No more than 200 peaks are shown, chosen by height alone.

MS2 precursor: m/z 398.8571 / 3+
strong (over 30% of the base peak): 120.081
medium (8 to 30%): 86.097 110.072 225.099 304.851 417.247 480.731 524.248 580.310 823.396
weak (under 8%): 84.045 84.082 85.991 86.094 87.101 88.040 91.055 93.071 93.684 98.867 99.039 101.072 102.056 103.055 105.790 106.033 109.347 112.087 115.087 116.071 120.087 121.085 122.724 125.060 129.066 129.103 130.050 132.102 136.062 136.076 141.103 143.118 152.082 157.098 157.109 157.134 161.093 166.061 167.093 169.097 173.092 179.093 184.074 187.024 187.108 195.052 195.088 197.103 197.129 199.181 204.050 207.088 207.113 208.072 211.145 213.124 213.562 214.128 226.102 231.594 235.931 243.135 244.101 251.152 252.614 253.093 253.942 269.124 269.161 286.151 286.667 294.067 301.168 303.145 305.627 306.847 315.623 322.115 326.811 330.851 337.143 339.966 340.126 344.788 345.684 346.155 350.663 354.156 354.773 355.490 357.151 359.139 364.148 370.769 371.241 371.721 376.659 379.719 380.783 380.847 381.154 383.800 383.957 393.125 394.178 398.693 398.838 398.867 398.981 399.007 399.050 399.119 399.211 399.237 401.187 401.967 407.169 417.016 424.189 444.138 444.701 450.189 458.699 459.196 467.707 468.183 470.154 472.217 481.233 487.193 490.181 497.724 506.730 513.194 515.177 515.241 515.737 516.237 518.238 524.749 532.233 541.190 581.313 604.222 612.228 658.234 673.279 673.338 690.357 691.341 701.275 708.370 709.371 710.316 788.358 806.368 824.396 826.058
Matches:
#1 FSHDQYREL (0.99)
Molecular formula: C53H75N15O17
Share of listed intensity explained: 62%
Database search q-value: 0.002
Protein: N-acetylneuraminate-9-phosphate synthase (NANS, Q9NR45)
Protein's organism: Homo sapiens
Residues whose order the peaks leave open: R7-E8
Peaks accounted for: 84.045 -> immonium E-H2O | 86.097 -> immonium L/I | 87.101 -> immonium L/I 13C | 88.040 -> immonium D | 101.072 -> immonium Q | 102.056 -> immonium E | 110.072 -> immonium H | 112.087 -> immonium R-NH3 | 120.081 -> immonium F | 121.085 -> immonium F 13C | 132.102 -> y1 | 136.076 -> immonium Y | 197.103 -> int. SH-CO | 207.088 -> int. SH-H2O | 207.113 -> a2 | 225.099 -> int. SH | 226.102 -> int. SH 13C | 243.135 -> y2-H2O | 244.101 -> b4++ | 253.093 -> int. HD | 286.151 -> int. RE | 322.115 -> int. SHD-H2O | 340.126 -> int. SHD | 345.684 -> y5-H2O++ | 354.156 -> b3-H2O | 381.154 -> int. HDQ | 399.237 -> y3-H2O | 417.247 -> y3 | 459.196 -> b7-NH3++ | 468.183 -> int. SHDQ | 472.217 -> y7-NH3++ | 480.731 -> y7++ | 481.233 -> y7++ 13C | 487.193 -> b4 | 515.241 -> y8-H2O++ | 515.737 -> y8-NH3++ | 516.237 -> y8-NH3++ 13C | 524.248 -> y8++ | 524.749 -> y8++ 13C | 532.233 -> b8++ | 580.310 -> y4 | 581.313 -> y4 13C | 690.357 -> y5-H2O | 691.341 -> y5-NH3 | 708.370 -> y5 | 709.371 -> y5 13C | 806.368 -> y6-NH3 | 823.396 -> y6 | 824.396 -> y6 13C

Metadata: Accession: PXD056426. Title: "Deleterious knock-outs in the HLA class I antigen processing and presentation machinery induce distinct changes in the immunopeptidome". Sample: Homo sapiens. Sample conditions: strain: HAP1; material: cultured cells; extract: HLA class I immunopeptides (W6/32 immunoprecipitation). Measurement was carried out with no protease digestion. These are HCD spectra acquired on Q Exactive HF.